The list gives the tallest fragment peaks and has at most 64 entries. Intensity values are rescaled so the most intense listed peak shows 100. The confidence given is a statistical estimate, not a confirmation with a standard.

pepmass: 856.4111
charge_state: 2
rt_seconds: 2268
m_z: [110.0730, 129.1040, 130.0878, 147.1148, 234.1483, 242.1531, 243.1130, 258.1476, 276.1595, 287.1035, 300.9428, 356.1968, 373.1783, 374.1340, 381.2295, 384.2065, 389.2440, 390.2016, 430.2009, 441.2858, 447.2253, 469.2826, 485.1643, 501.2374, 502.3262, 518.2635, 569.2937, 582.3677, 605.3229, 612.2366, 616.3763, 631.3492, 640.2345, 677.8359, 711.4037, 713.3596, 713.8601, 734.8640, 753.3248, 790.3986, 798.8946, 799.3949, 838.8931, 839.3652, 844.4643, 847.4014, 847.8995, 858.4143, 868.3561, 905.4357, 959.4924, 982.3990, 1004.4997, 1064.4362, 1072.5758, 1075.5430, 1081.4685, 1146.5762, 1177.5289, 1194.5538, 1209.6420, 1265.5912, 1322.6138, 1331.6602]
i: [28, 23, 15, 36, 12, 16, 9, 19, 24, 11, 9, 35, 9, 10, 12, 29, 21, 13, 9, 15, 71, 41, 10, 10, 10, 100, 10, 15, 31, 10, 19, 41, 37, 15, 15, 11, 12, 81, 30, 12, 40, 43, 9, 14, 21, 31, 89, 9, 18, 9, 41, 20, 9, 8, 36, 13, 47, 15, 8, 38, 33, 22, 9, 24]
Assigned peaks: 147.11 y1, 276.16 y2, 390.20 y3, 447.23 y4, 518.26 y5, 631.35 y6, 844.46 y8, 959.49 y9, 1072.58 y10, 1209.64 y11, 605.32 y11^2, 713.36 y13^2, 798.89 y15^2, 287.10 b3, 374.13 b4, 640.23 b6, 753.32 b7, 868.36 b8, 982.40 b9, 1081.47 b10, 1194.55 b11, 1265.59 b12, 1322.61 b13, 129.10 y1-H2O, 130.09 y1-NH3, 258.15 y2-H2O, 373.18 y3-NH3, 430.20 y4-NH3, 501.24 y5-NH3, 485.16 b5-H2O, 1064.44 b10-NH3, 1177.53 b11-NH3, 847.40 p-H2O^2, 847.90 p-NH3^2, 242.15 int(IAG), 243.11 int(AGN), 356.20 int(IAGN), 110.07 H immonium, 713.86 y13^2 M+1, 799.39 y15^2 M+1
ID: N(+0.98)GNSEHLDNVIAGNEK
Conf.: 98%
Modifications: deamidation on N1 | Precursor mass error: +15.6 ppm | Species: Leuconostoc gasicomitatum

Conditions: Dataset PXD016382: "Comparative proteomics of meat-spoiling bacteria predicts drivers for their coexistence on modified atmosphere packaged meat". The sample: material: bacterial cells; medium: meat simulation medium; time: exponential growth phase. The peptides come from proteins digested with trypsin. Acquisition: HCD on Q Exactive HF-X.